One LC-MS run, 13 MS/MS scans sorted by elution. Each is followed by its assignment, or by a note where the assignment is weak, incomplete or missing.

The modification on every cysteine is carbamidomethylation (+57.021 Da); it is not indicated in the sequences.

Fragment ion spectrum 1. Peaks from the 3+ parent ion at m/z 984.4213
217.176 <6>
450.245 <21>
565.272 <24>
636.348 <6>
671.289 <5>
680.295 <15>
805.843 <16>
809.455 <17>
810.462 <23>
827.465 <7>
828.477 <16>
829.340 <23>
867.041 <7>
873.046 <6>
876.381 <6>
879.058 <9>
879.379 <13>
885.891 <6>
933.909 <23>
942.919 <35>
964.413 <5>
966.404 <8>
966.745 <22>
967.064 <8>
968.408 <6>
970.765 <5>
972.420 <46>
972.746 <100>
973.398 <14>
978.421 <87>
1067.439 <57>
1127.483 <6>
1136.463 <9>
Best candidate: SGGDRPGSDRPGSDRSGQN(+0.98)GQSDDDFAGR
Confidence in the match: 0.60
Runners-up: something unlisted [0.40]
Measured neutral mass: 2950.242 Da
Peak assignments: 450.245 = y4 | 565.272 = y5 | 680.295 = y6 | 1067.439 = y10 | 805.843 = y15(2+) | 829.340 = b9 | 671.289 = b14(2+) | 942.919 = b19(2+) | 968.408 = b10-NH3 | 876.381 = b18-H2O(2+) | 933.909 = b19-H2O(2+) | 1127.483 = b23-H2O(2+) | 978.421 = prec-H2O(3+)

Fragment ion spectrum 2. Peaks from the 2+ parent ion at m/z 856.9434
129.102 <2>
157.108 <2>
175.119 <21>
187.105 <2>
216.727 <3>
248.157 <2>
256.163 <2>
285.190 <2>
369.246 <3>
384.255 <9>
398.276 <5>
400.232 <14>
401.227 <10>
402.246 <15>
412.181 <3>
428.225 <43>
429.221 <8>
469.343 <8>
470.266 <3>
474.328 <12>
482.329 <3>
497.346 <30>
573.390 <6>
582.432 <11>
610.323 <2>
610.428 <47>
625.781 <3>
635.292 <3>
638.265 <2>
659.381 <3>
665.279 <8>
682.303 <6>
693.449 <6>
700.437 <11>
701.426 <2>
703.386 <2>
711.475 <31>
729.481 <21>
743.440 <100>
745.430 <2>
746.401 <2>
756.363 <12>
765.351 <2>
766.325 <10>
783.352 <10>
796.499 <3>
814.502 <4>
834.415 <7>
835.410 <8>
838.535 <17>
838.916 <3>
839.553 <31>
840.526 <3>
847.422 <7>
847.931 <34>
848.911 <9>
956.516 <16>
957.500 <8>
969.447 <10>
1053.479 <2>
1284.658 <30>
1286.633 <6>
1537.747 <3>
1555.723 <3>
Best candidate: RVGDGAAEPAENTVVAR as its M+1 isotope
Confidence in the match: 0.45
Runners-up: something unlisted [0.55]
Measured neutral mass: 1711.872 Da (M+1 peak)
Peak assignments: 175.119 = y1 | 659.381 = y6 | 956.516 = y9 | 1284.658 = y13 | 428.225 = b4 | 756.363 = b8 | 1053.479 = b11 | 1537.747 = b16 | 157.108 = y1-H2O | 835.410 = b9-H2O | 625.781 = b13-H2O(2+) | 400.232 = a4 | 847.422 = prec-H2O(2+) | 847.931 = prec-NH3(2+) | 412.181 = int. PAEN

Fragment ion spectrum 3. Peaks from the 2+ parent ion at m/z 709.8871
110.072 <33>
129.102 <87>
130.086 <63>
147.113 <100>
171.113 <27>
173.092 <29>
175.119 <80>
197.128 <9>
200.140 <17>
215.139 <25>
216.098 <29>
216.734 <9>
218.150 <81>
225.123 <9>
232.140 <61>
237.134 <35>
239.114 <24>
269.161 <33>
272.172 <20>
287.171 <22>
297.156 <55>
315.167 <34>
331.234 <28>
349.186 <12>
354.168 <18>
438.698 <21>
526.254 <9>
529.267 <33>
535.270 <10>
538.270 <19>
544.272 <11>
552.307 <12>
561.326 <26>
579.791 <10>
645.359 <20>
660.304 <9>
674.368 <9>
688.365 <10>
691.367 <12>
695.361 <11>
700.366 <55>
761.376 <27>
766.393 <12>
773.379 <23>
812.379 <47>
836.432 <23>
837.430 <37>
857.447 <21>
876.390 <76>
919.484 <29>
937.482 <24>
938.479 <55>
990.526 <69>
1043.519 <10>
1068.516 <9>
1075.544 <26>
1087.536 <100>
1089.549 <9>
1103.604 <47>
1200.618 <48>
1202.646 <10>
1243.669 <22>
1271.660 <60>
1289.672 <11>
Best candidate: AGSVIASRDTELAK as its M+1 isotope
Confidence in the match: 0.99
Calculated mass: 1416.7573 Da
Intensity explained: 49%
Measured neutral mass: 1417.760 Da (M+1 peak)
Peak assignments: 147.113 = y1 | 218.150 = y2 | 331.234 = y3 | 561.326 = y5 | 919.484 = y8 | 990.526 = y9 | 1103.604 = y10 | 552.307 = y10(2+) | 645.359 = y12(2+) | 216.098 = b3 | 315.167 = b4 | 857.447 = b9 | 1087.536 = b11 | 544.272 = b11(2+) | 1200.618 = b12 | 1271.660 = b13 | 129.102 = y1-H2O | 130.086 = y1-NH3 | 200.140 = y2-H2O | 297.156 = b4-H2O | 535.270 = b11-H2O(2+) | 287.171 = a4 | 1243.669 = a13

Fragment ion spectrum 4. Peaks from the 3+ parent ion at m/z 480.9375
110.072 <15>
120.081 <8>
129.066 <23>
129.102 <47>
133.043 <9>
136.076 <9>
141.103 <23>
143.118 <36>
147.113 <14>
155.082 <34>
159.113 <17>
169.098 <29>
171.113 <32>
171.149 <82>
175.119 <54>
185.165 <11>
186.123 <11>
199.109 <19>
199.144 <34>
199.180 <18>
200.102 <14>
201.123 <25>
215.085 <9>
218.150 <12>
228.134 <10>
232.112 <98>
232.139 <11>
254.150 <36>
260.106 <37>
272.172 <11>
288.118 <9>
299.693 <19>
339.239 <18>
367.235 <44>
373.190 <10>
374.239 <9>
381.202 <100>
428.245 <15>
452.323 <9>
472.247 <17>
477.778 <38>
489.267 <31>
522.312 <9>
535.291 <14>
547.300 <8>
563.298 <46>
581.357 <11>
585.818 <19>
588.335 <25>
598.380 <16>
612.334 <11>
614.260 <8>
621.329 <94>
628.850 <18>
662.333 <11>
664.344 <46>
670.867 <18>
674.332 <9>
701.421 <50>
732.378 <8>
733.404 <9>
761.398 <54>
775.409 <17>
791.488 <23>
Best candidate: VVATDVAGEPGLRR as its M+1 isotope
Confidence in the match: 0.99
Calculated mass: 1438.7892 Da
Intensity explained: 27%
Measured neutral mass: 1439.791 Da (M+1 peak)
Peak assignments: 175.119 = y1 | 598.380 = y5 | 299.693 = y5(2+) | 428.245 = y8(2+) | 477.778 = y9(2+) | 535.291 = y10(2+) | 585.818 = y11(2+) | 621.329 = y12(2+) | 670.867 = y13(2+) | 199.144 = b2 | 581.357 = y5-NH3 | 612.334 = y12-H2O(2+) | 171.149 = a2 | 228.134 = int. VAG | 288.118 = int. ATD

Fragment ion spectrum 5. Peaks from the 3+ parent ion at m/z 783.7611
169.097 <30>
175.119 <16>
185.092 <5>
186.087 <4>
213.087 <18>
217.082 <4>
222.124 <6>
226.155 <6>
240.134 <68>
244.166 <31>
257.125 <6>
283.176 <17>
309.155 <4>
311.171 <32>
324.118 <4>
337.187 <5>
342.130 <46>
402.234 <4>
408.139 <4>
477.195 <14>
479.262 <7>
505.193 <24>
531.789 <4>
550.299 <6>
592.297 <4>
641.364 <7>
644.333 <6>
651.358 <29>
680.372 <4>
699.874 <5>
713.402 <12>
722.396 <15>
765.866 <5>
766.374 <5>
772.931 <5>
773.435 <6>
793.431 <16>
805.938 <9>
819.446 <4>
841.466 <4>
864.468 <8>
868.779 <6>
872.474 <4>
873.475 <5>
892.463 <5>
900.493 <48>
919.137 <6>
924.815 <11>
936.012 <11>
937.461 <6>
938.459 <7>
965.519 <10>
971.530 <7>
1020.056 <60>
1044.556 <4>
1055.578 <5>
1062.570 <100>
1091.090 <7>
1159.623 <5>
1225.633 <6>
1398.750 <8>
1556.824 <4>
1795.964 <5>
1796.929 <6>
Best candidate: APAAPAAPSAPARPAAPTAAPAASAPK
Confidence in the match: 0.90
Calculated mass: 2348.2601 Da
Intensity explained: 47%
Measured neutral mass: 2348.261 Da
Termini: one end was not made by the enzyme
Peak assignments: 244.166 = y2 | 402.234 = y4 | 641.364 = y7 | 772.931 = y17(2+) | 900.493 = y20(2+) | 936.012 = y21(2+) | 971.530 = y22(2+) | 1020.056 = y23(2+) | 1055.578 = y24(2+) | 1091.090 = y25(2+) | 169.097 = b2 | 240.134 = b3 | 311.171 = b4 | 479.262 = b6 | 550.299 = b7 | 819.446 = b19(2+) | 226.155 = y2-H2O | 680.372 = y15-NH3(2+) | 222.124 = b3-H2O | 965.519 = b23-H2O(2+) | 1044.556 = b25-H2O(2+) | 283.176 = a4 | 185.092 = int. PS | 337.187 = int. PAAP | 773.435 = y17(2+) isotope

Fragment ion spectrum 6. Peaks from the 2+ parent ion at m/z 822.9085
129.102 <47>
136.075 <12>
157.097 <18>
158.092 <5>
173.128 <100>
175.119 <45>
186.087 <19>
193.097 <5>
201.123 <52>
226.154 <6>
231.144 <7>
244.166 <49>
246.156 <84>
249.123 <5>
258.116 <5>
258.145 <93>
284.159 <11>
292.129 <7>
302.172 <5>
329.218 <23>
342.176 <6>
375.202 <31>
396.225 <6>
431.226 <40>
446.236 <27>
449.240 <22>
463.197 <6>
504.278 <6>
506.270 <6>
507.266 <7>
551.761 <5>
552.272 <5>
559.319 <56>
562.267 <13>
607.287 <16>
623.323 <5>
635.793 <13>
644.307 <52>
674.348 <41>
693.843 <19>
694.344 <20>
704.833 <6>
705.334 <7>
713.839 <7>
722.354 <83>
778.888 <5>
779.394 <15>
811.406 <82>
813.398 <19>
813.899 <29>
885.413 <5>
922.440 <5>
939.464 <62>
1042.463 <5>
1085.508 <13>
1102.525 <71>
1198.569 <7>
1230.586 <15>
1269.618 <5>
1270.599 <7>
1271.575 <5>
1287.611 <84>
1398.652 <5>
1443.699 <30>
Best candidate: SIGVGQYQHDLAEAR as its M+1 isotope
Confidence in the match: 0.99
Calculated mass: 1642.8063 Da
Intensity explained: 83%
Measured neutral mass: 1643.802 Da (M+1 peak)
Peak assignments: 175.119 = y1 | 246.156 = y2 | 375.202 = y3 | 446.236 = y4 | 559.319 = y5 | 674.348 = y6 | 811.406 = y7 | 939.464 = y8 | 1102.525 = y9 | 551.761 = y9(2+) | 1230.586 = y10 | 1287.611 = y11 | 644.307 = y11(2+) | 693.843 = y12(2+) | 1443.699 = y13 | 722.354 = y13(2+) | 778.888 = y14(2+) | 201.123 = b2 | 258.145 = b3 | 1085.508 = b10 | 1269.618 = b12 | 1398.652 = b13 | 158.092 = y1-NH3 | 922.440 = y8-NH3 | 607.287 = y10-NH3(2+) | 635.793 = y11-NH3(2+) | 713.839 = y13-NH3(2+) | 396.225 = b5-H2O | 173.128 = a2 | 813.398 = prec-H2O(2+) | 813.899 = prec-NH3(2+) | 129.102 = int. GV-CO | 157.097 = int. GV | 186.087 = int. GQ | 292.129 = int. QY | 342.176 = int. GVGQ | 136.075 = imm(Y) | 694.344 = y12(2+) isotope | 779.394 = y14(2+) isotope

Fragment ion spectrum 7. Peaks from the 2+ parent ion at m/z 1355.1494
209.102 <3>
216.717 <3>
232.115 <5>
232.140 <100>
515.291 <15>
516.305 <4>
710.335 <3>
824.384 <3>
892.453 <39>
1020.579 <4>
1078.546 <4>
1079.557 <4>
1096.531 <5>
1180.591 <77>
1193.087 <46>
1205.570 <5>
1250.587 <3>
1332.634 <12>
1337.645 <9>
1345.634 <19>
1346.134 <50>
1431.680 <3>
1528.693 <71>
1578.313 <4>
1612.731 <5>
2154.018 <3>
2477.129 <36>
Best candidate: AHDFGVQANRPYGDGVVTGYGTVDGR as its M+1 isotope
Confidence in the match: 0.60
Runners-up: something unlisted [0.40]
Measured neutral mass: 2708.284 Da (M+1 peak)
Peak assignments: 232.140 = y2 | 824.384 = y8 | 1180.591 = y12 | 1612.731 = y16 | 1193.087 = y23(2+) | 1250.587 = y24(2+) | 209.102 = b2 | 1096.531 = b10 | 1528.693 = b14 | 2477.129 = b24 | 1345.634 = prec-H2O(2+) | 1346.134 = prec-NH3(2+)

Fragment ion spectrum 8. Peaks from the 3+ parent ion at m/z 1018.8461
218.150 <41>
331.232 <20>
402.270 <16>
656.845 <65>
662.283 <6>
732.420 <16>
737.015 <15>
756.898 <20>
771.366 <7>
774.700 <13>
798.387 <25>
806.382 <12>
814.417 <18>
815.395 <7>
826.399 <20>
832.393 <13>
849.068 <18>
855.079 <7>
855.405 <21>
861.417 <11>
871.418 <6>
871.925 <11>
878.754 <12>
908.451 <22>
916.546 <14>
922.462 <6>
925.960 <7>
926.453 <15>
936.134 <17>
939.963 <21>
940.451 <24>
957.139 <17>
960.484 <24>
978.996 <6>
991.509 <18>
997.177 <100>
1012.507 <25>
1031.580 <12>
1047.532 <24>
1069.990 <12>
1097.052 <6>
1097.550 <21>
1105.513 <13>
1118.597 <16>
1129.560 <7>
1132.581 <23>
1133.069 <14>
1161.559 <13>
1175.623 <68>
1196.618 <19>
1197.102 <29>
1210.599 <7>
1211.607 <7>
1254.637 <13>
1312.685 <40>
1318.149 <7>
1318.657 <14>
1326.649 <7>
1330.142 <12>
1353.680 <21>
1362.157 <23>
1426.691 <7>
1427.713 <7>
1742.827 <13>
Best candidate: ALSM(+15.99)GADKAVHLTDDSLHGSDALATSAALAK as its M+1 isotope
Confidence in the match: 0.99
Calculated mass: 3052.5135 Da
Intensity explained: 66%
Measured neutral mass: 3053.516 Da (M+1 peak)
Peak assignments: 218.150 = y2 | 331.232 = y3 | 402.270 = y4 | 732.420 = y8 | 916.546 = y10 | 1031.580 = y11 | 1118.597 = y12 | 1175.623 = y13 | 1312.685 = y14 | 656.845 = y14(2+) | 756.898 = y16(2+) | 814.417 = y17(2+) | 1742.827 = y18 | 871.925 = y18(2+) | 922.462 = y19(2+) | 978.996 = y20(2+) | 1047.532 = y21(2+) | 1097.052 = y22(2+) | 1132.581 = y23(2+) | 1196.618 = y24(2+) | 1318.149 = y27(2+) | 957.139 = y29(3+) | 662.283 = b7 | 861.417 = b9 | 960.484 = b10 | 1097.550 = b11 | 1426.691 = b14 | 771.366 = b15(2+) | 871.418 = b17(2+) | 939.963 = b18(2+) | 1161.559 = b23(2+) | 1326.649 = b27(2+) | 1362.157 = b28(2+) | 806.382 = b16-NH3(2+) | 997.177 = prec-CH4SO(3+) | 1012.507 = prec-H2O(3+) | 1318.657 = y27(2+) isotope

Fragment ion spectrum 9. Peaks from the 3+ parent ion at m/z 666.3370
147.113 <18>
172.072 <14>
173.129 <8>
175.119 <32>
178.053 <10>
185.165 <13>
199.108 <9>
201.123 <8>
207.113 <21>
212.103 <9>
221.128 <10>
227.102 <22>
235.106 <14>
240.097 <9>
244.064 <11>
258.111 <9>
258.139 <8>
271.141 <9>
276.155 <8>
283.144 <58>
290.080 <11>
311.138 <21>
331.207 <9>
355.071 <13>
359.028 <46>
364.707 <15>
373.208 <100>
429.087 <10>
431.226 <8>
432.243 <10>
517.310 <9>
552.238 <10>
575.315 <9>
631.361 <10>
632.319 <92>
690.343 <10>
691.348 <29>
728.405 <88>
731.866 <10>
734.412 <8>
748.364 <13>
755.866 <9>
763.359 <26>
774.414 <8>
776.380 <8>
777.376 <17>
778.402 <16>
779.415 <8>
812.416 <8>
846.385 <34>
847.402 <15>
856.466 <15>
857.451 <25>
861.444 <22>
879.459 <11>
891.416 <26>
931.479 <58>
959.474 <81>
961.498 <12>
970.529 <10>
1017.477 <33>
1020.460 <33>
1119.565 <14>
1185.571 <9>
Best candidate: IGHDELLTVCEPNSVGVR as its M+2 isotope
Confidence in the match: 0.99
Calculated mass: 1993.9891 Da
Intensity explained: 22%
Measured neutral mass: 1995.989 Da (M+2 peak)
Peak assignments: 175.119 = y1 | 331.207 = y3 | 517.310 = y5 | 631.361 = y6 | 728.405 = y7 | 364.707 = y7(2+) | 857.451 = y8 | 1017.477 = y9 | 212.103 = b4(2+) | 552.238 = b5 | 778.402 = b7 | 879.459 = b8 | 861.444 = b8-H2O | 431.226 = b8-H2O(2+)

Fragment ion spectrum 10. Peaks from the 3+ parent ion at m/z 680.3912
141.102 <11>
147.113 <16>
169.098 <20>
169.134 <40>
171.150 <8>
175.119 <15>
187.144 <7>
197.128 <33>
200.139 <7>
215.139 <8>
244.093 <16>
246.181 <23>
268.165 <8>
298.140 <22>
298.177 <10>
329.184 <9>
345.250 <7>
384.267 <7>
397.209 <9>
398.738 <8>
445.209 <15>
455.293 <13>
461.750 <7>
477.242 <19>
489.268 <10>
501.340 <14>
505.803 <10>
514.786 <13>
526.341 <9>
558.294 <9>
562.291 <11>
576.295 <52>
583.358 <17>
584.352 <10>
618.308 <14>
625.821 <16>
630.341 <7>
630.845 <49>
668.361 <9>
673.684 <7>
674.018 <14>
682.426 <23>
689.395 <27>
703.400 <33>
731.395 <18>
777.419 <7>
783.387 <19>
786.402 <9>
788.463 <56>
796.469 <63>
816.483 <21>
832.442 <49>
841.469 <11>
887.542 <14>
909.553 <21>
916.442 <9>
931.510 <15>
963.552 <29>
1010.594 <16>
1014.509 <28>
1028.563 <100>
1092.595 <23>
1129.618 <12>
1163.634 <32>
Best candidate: KALAAAGVNLTPVTLEQDVK as its M+1 isotope
Confidence in the match: 0.99
Calculated mass: 2037.1470 Da
Intensity explained: 39%
Measured neutral mass: 2038.152 Da (M+1 peak)
Peak assignments: 147.113 = y1 | 246.181 = y2 | 489.268 = y4 | 618.308 = y5 | 731.395 = y6 | 832.442 = y7 | 931.510 = y8 | 1028.563 = y9 | 514.786 = y9(2+) | 1129.618 = y10 | 200.139 = b2 | 455.293 = b5 | 526.341 = b6 | 583.358 = b7 | 682.426 = b8 | 796.469 = b9 | 398.738 = b9(2+) | 909.553 = b10 | 1010.594 = b11 | 505.803 = b11(2+) | 298.177 = int. TPV | 329.184 = int. NLT | 668.361 = int. PVTLEQ

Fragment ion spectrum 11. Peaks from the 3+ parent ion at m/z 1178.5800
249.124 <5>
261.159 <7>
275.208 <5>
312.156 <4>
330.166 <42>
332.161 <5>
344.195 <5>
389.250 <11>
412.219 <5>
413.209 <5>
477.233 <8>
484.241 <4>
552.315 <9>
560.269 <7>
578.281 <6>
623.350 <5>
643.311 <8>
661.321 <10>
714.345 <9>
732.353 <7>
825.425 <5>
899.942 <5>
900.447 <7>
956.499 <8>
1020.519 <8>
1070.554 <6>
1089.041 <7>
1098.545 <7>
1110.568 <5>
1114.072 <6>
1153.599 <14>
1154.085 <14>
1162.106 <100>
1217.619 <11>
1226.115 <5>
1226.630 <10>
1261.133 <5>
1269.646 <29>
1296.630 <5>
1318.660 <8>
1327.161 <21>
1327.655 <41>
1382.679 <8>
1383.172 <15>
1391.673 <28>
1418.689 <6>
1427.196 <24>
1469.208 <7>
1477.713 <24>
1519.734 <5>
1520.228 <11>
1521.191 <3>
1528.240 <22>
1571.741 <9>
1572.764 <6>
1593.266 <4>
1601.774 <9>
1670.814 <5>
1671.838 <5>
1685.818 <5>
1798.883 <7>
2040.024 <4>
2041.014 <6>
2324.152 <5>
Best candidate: SEIFTTAEDSQPSVQIQVFQGEREMAAYNKK as its M+2 isotope
Confidence in the match: 0.99
Calculated mass: 3530.6988 Da
Intensity explained: 83%
Measured neutral mass: 3532.718 Da (M+2 peak)
Peak assignments: 275.208 = y2 | 389.250 = y3 | 552.315 = y4 | 623.350 = y5 | 825.425 = y7 | 1110.568 = y9 | 1296.630 = y11 | 1571.741 = y13 | 1670.814 = y14 | 1798.883 = y15 | 899.942 = y15(2+) | 956.499 = y16(2+) | 2040.024 = y17 | 1020.519 = y17(2+) | 1162.106 = y20(2+) | 1226.115 = y21(2+) | 1269.646 = y22(2+) | 1327.161 = y23(2+) | 1391.673 = y24(2+) | 1427.196 = y25(2+) | 1477.713 = y26(2+) | 1528.240 = y27(2+) | 1601.774 = y28(2+) | 330.166 = b3 | 477.233 = b4 | 578.281 = b5 | 1153.599 = y20-NH3(2+) | 1217.619 = y21-NH3(2+) | 1261.133 = y22-NH3(2+) | 1382.679 = y24-H2O(2+) | 1383.172 = y24-NH3(2+) | 1418.689 = y25-NH3(2+) | 1469.208 = y26-NH3(2+) | 1519.734 = y27-NH3(2+) | 1593.266 = y28-NH3(2+) | 312.156 = b3-H2O | 560.269 = b5-H2O | 661.321 = b6-H2O | 732.353 = b7-H2O | 249.124 = int. FT | 261.159 = int. IF | 412.219 = int. QPSV | 900.447 = y15(2+) isotope | 1327.655 = y23(2+) isotope | 1520.228 = y27-NH3(2+) isotope | 2041.014 = y17 isotope

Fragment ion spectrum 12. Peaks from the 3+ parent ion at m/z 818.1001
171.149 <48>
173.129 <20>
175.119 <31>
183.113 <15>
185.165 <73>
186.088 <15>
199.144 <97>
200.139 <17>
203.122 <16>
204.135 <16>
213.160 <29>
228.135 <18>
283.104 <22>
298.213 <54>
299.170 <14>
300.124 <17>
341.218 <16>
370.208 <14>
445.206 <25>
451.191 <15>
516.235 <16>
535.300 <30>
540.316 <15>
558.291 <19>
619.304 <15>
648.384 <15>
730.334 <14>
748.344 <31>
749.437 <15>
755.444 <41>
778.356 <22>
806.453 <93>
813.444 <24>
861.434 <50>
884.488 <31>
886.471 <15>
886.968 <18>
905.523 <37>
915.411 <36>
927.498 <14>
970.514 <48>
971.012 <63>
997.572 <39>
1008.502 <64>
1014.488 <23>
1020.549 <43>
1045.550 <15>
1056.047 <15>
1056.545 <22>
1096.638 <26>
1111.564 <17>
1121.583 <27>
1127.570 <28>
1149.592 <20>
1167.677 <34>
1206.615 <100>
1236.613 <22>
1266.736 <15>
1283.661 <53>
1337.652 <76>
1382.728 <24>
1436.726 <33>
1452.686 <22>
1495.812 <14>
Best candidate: LVQGNPAFELVGVLVHSEDKDGK as its M+1 isotope
Confidence in the match: 0.95
Calculated mass: 2450.2805 Da
Intensity explained: 29%
Measured neutral mass: 2451.278 Da (M+1 peak)
Peak assignments: 204.135 = y2 | 778.356 = y7 | 915.411 = y8 | 1014.488 = y9 | 1127.570 = y10 | 1283.661 = y12 | 1382.728 = y13 | 1495.812 = y14 | 886.471 = y16(2+) | 970.514 = y18(2+) | 1056.047 = y20(2+) | 213.160 = b2 | 341.218 = b3 | 1111.564 = y21-NH3(2+) | 185.165 = a2 | 445.206 = int. PAFE | 558.291 = int. PAFEL | 886.968 = y16(2+) isotope | 971.012 = y18(2+) isotope | 1056.545 = y20(2+) isotope

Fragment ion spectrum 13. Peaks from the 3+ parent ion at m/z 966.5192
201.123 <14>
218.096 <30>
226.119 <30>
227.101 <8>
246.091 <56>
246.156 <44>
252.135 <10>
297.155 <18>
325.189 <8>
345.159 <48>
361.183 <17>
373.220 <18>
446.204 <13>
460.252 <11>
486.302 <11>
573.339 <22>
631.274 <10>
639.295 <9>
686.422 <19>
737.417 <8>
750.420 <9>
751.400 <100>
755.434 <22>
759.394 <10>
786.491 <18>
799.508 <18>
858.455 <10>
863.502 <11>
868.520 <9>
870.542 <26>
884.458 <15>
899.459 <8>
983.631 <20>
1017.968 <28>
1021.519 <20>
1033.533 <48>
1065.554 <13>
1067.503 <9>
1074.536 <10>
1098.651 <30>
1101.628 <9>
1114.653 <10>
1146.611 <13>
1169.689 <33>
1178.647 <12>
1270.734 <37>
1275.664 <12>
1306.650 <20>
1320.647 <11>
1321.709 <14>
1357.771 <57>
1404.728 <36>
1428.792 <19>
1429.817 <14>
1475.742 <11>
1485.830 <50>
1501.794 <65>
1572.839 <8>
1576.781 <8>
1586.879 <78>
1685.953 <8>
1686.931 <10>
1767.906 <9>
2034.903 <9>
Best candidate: QVTELLAIETPGAAPPELSDLTYLPTR as its M+2 isotope
Confidence in the match: 0.99
Calculated mass: 2894.5277 Da
Intensity explained: 29%
Measured neutral mass: 2896.536 Da (M+2 peak)
Peak assignments: 373.220 = y3 | 486.302 = y4 | 325.189 = y5(2+) | 750.420 = y6 | 863.502 = y7 | 1065.554 = y9 | 1178.647 = y10 | 1404.728 = y12 | 1501.794 = y13 | 751.400 = y13(2+) | 1572.839 = y14 | 899.459 = y17(2+) | 755.434 = b7 | 868.520 = b8 | 1275.664 = y24-NH3(2+) | 737.417 = b7-H2O | 226.119 = int. PGA | 297.155 = int. PGAA

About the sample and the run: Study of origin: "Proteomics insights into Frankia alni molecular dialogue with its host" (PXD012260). Sample from Frankia alni ACN14a. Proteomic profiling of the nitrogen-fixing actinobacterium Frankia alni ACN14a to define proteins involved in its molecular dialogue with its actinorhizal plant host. The sample: strain: ACN14a. Cleavage enzyme: trypsin. Instrument used: Q Exactive.